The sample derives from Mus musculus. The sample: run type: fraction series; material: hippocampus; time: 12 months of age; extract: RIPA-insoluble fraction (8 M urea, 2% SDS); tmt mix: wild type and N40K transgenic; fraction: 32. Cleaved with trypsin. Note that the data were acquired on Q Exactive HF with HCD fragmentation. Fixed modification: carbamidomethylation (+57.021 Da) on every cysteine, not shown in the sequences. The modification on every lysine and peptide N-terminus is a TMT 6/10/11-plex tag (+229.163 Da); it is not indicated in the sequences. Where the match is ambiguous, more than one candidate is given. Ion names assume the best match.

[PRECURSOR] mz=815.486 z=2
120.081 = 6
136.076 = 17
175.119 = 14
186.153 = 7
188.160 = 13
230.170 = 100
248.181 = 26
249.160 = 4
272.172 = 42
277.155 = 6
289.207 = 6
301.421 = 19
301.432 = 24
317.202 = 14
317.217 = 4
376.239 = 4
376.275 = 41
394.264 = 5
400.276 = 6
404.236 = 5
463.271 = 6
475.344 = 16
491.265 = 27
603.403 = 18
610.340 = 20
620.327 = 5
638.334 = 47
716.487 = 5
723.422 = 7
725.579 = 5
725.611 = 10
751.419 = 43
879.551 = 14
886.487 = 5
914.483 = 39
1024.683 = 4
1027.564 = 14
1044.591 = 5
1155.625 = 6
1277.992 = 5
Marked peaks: 120.081 (immonium F), 136.076 (immonium Y), 230.170 (whole tag), 249.160 (internal LY-CO), 277.155 (internal LY), 289.207 (a1), 317.202 (b1), 376.239 (a2), 376.275 (y1), 404.236 (b2), 463.271 (a3), 475.344 (y2), 491.265 (b3), 603.403 (y3), 610.340 (a4), 620.327 (b4-H2O), 638.334 (b4), 716.487 (y4), 723.422 (a5), 751.419 (b5), 879.551 (y5), 886.487 (a6), 914.483 (b6), 1027.564 (b7), 1155.625 (b8)
Potential peptides:
1) SSSFLYLQVK (0.99)
Modified residues: only the fixed ones
Molecular formula: C71[13C]8H126N14[15N]2O20
Monoisotopic mass: 1628.9543 Da
Explained intensity: 72%
Bonds covered: 9 of 9
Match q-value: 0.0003
Protein's organism: Mus musculus
Observed mass: 1628.957 Da
Order not shown by the fragments: none